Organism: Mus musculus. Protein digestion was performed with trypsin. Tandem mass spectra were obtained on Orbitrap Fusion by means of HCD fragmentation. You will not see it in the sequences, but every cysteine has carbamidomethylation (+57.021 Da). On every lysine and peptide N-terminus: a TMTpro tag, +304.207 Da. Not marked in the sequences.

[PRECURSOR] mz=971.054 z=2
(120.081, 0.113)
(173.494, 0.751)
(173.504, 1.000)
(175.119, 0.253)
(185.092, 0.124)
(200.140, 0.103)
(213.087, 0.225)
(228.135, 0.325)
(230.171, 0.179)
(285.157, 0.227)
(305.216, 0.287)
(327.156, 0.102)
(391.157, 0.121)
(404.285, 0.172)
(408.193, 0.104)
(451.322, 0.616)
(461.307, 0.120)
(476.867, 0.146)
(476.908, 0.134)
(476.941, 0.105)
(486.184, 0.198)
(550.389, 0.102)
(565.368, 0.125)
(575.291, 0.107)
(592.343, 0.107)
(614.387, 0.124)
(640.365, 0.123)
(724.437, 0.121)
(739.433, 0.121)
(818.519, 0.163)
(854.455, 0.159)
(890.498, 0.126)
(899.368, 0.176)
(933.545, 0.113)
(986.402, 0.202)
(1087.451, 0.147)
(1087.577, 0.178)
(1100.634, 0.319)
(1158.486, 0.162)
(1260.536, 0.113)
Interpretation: VGMLLDEASGVNK
Reliability: firm, 99%
Modified residues: only the fixed ones
Formula: C72[13C]14H147N17[15N]4O26S
Calculated monoisotopic mass: 1940.0898 Da
Share of listed intensity explained: 21%
Protein: Exosome complex component 10 (Exosc10, P56960)
Position in protein: 124-136
Species: Mus musculus
Residues the ladder does not order: E7-V11
Assigned peaks:
y1	451.32
whole tag	305.22
b1	404.29
b5	818.52
y2	565.37
b2	461.31
b6	933.55
b3	592.34